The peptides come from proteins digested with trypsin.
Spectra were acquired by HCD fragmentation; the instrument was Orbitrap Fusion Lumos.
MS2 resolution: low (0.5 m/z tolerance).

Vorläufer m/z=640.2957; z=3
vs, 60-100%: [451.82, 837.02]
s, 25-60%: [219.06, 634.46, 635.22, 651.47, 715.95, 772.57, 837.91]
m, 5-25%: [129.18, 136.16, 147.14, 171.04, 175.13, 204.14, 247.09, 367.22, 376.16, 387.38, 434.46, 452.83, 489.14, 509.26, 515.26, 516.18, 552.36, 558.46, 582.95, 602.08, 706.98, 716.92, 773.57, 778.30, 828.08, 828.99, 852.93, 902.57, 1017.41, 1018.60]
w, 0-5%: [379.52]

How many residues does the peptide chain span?
Length: 15 residues.

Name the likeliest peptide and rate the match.
DMELEHFDERDKAQR (near certain, 99%)

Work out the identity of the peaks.
m/z 175.13: y1 +R
m/z 387.38: y6^2
m/z 582.95: y9^2 +FDE
m/z 651.47: y10^2 +H
m/z 715.95: y11^2 +E
m/z 772.57: y12^2 +L
m/z 837.02: y13^2 +E
m/z 558.46: y13^3
m/z 602.08: y14^3 +M
m/z 247.09: b2 +DM
m/z 376.16: b3 +E
m/z 489.14: b4 +L
m/z 1017.41: b8
m/z 516.18: b12^3
m/z 706.98: y11-H2O^2
m/z 828.08: y13-H2O^2
m/z 219.06: a2
m/z 451.82: b7^2 or y7^2
m/z 509.26: b8^2 or y8^2
m/z 634.46: parent-H2O^3
m/z 1018.60: b8 iso1

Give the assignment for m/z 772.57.
The annotation at m/z 772.57 is y12^2, which stands for the last 12 residues (LEHFDERDKAQR), charge 2+.

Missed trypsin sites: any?
Missed cleavages: 2; C-terminal to R10 and K12.

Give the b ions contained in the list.
b2, b3, b4, b8 and b12.

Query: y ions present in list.
y1, y6, y9, y10, y11, y12, y13 and y14.